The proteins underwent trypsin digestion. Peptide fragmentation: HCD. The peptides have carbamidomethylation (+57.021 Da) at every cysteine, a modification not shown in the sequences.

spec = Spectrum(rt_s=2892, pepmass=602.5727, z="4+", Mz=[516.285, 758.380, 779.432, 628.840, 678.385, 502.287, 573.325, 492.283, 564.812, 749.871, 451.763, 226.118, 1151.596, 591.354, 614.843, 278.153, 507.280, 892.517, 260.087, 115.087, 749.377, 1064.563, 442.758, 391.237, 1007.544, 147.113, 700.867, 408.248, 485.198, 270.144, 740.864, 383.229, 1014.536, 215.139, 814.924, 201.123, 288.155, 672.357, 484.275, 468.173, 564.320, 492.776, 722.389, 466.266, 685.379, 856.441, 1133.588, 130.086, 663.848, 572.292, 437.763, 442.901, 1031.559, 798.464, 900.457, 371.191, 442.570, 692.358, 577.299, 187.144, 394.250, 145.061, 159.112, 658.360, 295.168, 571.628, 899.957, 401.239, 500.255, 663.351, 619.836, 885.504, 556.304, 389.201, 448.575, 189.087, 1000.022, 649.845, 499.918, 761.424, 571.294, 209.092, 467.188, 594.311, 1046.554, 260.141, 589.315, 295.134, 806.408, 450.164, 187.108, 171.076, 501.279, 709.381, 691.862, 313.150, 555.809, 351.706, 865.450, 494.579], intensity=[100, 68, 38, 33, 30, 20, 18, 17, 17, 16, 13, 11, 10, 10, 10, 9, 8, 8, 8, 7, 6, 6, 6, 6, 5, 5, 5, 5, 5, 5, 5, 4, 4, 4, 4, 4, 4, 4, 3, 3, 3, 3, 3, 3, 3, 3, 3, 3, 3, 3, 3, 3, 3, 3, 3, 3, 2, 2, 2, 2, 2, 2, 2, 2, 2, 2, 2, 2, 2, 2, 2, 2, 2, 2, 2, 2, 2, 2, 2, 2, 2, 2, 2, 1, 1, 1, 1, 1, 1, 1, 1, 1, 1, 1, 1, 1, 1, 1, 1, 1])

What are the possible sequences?
RRFELLSEPQSGDLTSVTLMK - near certain

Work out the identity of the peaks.
130.086 is y1-NH3; 145.061 is int. SG; 147.113 is y1; 159.112 is int. SV-CO; 171.076 is int. TS-H2O; 187.108 is int. SV; 187.144 is int. LT-CO; 189.087 is int. TS; 201.123 is int. LS; 215.139 is int. LT; 226.118 is int. PQ; 260.087 is int. SGD; 260.141 is y2-H2O; 270.144 is int. TSV-H2O; 278.153 is y2; 288.155 is int. TSV; 313.150 is int. PQS; 351.706 is b5++; 389.201 is int. TSVT; 391.237 is y3; 401.239 is int. LTSV; 408.248 is b6++; 442.758 is b7-H2O++; 448.575 is b11+++; 451.763 is b7++; 485.198 is int. PQSGD; 492.283 is y4; 507.280 is b8-H2O++; 516.285 is b8++; 555.809 is b9-H2O++; 564.812 is b9++; 572.292 is b4-NH3; 577.299 is b15+++; 589.315 is b4; 591.354 is y5; 619.836 is b10-H2O++; 628.840 is b10++; 663.351 is b11-H2O++; 663.848 is b11-NH3++; 672.357 is b11++; 678.385 is y6; 685.379 is b5-NH3; 691.862 is b12-H2O++; 692.358 is b12-NH3++; 700.867 is b12++; 749.377 is b13-H2O++; 749.871 is b13-NH3++; 758.380 is b13++; 761.424 is y7-H2O; 779.432 is y7; 798.464 is b6-NH3; 806.408 is b14-NH3++; 814.924 is b14++; 856.441 is b15-H2O++; 865.450 is b15++; 892.517 is y8; 899.957 is b16-H2O++; 900.457 is b16-NH3++; 1000.022 is b18-H2O++; 1007.544 is y9; 1014.536 is b8-NH3; 1031.559 is b8; 1046.554 is y10-H2O; 1064.563 is y10; 1133.588 is y11-H2O; 1151.596 is y11

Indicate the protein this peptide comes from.
WD repeat-containing protein 55 (WDR55, Q9H6Y2), residues 200 to 220.

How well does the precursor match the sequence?
Using the theoretical m/z of 602.5717, one obtains an error of +1.7 ppm.

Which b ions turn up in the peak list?
b4, b5, b6, b7, b8, b9, b10, b11, b12, b13, b14 and b15.